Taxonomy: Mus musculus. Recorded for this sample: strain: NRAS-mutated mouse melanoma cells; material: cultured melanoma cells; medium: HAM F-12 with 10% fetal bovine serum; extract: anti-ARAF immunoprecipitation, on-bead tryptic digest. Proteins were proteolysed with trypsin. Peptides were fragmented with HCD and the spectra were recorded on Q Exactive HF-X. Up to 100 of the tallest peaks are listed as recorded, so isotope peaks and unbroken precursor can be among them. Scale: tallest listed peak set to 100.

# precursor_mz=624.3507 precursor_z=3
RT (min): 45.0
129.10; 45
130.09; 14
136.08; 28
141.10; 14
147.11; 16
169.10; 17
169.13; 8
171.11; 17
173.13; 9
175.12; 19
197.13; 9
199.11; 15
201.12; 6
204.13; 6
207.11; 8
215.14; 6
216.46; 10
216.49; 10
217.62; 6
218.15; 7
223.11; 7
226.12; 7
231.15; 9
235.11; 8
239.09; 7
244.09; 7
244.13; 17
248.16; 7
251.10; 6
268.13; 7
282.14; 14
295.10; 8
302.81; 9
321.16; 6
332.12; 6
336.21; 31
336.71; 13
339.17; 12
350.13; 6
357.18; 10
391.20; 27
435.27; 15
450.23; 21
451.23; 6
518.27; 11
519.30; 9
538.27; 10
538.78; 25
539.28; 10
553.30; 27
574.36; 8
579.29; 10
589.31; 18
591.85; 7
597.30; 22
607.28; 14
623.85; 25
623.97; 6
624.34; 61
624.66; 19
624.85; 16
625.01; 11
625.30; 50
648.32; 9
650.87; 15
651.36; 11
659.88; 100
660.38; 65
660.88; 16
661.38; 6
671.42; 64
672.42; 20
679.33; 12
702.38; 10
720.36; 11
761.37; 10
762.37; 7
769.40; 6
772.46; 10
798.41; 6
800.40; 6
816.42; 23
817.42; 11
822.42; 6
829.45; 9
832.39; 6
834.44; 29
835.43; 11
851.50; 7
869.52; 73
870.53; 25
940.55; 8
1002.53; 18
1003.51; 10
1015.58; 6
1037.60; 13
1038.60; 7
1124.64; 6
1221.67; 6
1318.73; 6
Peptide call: APSTPVPPSPAPTPGLTKR (confidence 99%)
Modifications: none
Elemental formula: C84H139N23O25
Theoretical neutral mass: 1870.0312 Da
Explained intensity: 52%
Bonds covered: 12 of 18
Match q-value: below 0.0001
From protein: Microspherule protein 1 (Mcrs1, Q99L90)
Measured neutral mass: 1870.030 Da
Assignments:
| m/z | ion |
|---|---|
| 175.12 | y1 |
| 574.36 | y5 |
| 671.42 | y6 |
| 336.21 | y6++ |
| 772.46 | y7 |
| 869.52 | y8 |
| 435.27 | y8++ |
| 940.55 | y9 |
| 1037.60 | y10 |
| 519.30 | y10++ |
| 1124.64 | y11 |
| 1221.67 | y12 |
| 1318.73 | y13 |
| 659.88 | y13++ |
| 169.10 | b2 |
| 357.18 | b4 |
| 553.30 | b6 |
| 834.44 | b9 |
| 1002.53 | b11 |
| 851.50 | y8-H2O |
| 650.87 | y13-H2O++ |
| 651.36 | y13-NH3++ |
| 339.17 | b4-H2O |
| 816.42 | b9-H2O |
| 141.10 | a2 |
| 169.13 | internal-PV-CO |
| 171.11 | internal-GL |
| 197.13 | internal-PV |
| 199.11 | internal-TP |
| 215.14 | internal-LT |
| 282.14 | internal-PPS |
| 450.23 | internal-PPSPA |
| 336.71 | y6++ M+1 |
| 451.23 | internal-PPSPA M+1 |
| 660.38 | y13++ M+1 |
| 660.88 | y13++ M+2 |
| 661.38 | y13++ M+3 |
| 672.42 | y6 M+1 |
| 817.42 | b9-H2O M+1 |
| 870.53 | y8 M+1 |
| 1038.60 | y10 M+1 |